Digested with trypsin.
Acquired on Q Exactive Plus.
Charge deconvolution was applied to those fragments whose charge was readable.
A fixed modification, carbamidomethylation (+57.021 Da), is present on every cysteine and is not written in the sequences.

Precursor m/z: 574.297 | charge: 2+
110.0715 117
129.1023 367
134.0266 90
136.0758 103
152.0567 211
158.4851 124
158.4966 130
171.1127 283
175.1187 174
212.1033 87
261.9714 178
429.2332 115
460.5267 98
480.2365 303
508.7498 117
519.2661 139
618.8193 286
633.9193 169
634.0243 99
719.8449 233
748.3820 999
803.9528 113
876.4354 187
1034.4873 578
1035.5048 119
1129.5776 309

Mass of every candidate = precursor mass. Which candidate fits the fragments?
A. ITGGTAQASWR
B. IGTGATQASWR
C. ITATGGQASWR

The answer is B. b and y ions that find a matching peak: 4 for A, 6 for B and 3 for C.

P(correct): 99%
Interpreted peaks: 171.1127 = b2; 175.1187 = y1; 480.2365 = y9-H2O^2; 508.7498 = y10-H2O^2; 519.2661 = y4; 748.3820 = y6; 876.4354 = y8; 1034.4873 = y10